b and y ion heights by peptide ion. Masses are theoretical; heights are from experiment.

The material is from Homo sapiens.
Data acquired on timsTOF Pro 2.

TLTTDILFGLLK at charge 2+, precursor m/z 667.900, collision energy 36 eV
260.1969, 34% = y2; 316.1867, 36% = b3; 373.2809, 41% = y3
430.3024, 49% = y4; 577.3708, 64% = y5; 645.3454, 46% = b6
690.4549, 100% = y6; 803.5389, 28% = y7; 918.5659, 30% = y8
1019.6136, 37% = y9; 1120.6613, 14% = y10

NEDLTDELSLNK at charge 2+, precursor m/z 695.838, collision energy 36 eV
261.1557, 100% = y2; 359.1198, 76% = b3; 374.2398, 67% = y3
461.2718, 57% = y4; 472.2038, 48% = b4; 573.2515, 30% = b5
574.3559, 42% = y5; 688.2784, 55% = b6; 703.3985, 51% = y6
818.4254, 37% = y7; 919.4731, 93% = y8; 1032.5571, 24% = y9
1147.5841, 17% = y10

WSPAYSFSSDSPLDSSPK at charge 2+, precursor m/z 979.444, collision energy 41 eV
418.2296, 55% = y4; 533.2566, 41% = y5; 605.2719, 100% = b5
692.3038, 52% = b6; 839.3723, 50% = b7; 945.4524, 43% = y9
1119.5165, 46% = y11; 1266.5848, 58% = y12; 1353.6168, 28% = y13